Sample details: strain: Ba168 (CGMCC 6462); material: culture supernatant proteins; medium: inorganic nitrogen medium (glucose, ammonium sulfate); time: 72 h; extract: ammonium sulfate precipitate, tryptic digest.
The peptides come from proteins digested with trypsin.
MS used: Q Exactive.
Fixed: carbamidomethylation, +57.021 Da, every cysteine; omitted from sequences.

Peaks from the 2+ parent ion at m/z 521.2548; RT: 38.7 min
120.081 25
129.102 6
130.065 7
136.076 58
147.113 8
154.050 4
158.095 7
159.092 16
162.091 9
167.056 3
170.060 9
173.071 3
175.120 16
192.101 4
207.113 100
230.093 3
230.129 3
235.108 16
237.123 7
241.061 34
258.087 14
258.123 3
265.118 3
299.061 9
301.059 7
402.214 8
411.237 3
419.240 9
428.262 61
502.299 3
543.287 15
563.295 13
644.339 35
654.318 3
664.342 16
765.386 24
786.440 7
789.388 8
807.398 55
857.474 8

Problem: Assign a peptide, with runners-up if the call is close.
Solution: SFYTDGPVR - 99%

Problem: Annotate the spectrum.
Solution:
imm F	120.081
imm Y	136.076
y1-NH3	158.095
y1	175.120
a2	207.113
b2	235.108
int. YT-CO	237.123
int. YT	265.118
y4-NH3	411.237
y4	428.262
y5	543.287
y6	644.339
y7-H2O	789.388
y7	807.398

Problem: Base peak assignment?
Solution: Peak m/z 207.113 -> a2: the first 2 residues (SF), charge 1+, minus CO.

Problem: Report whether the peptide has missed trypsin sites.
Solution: None.